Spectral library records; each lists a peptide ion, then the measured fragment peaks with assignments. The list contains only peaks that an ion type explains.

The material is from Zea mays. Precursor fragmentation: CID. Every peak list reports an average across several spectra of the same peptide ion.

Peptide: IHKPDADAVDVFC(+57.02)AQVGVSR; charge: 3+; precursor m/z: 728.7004
mz[389.190]=15 (b7++)
mz[418.233]=88 (y4+)
mz[424.710]=20 (b8++)
mz[474.246]=17 (b9++)
mz[512.250]=48 (y9++)
mz[517.300]=47 (y5+)
mz[531.757]=92 (b10++)
mz[581.290]=91 (b11++)
mz[645.357]=78 (y6+)
mz[654.822]=46 (b12++)
mz[699.369]=7 (y7-NH3+)
mz[716.397]=99 (y7+)
mz[722.686]=15 (precursor-H2O+++)
mz[734.838]=20 (b13++)
mz[770.363]=36 (b14++)
mz[777.387]=12 (b7+)
mz[834.390]=54 (b15++)
mz[876.424]=100 (y8+)
mz[883.912]=25 (b16++)
mz[884.422]=38 (b16++ M+1)
mz[1023.494]=79 (y9+)
mz[1062.502]=23 (b10+)
mz[1161.578]=25 (b11+)
mz[1308.658]=3 (b12+)
Reliability: 99%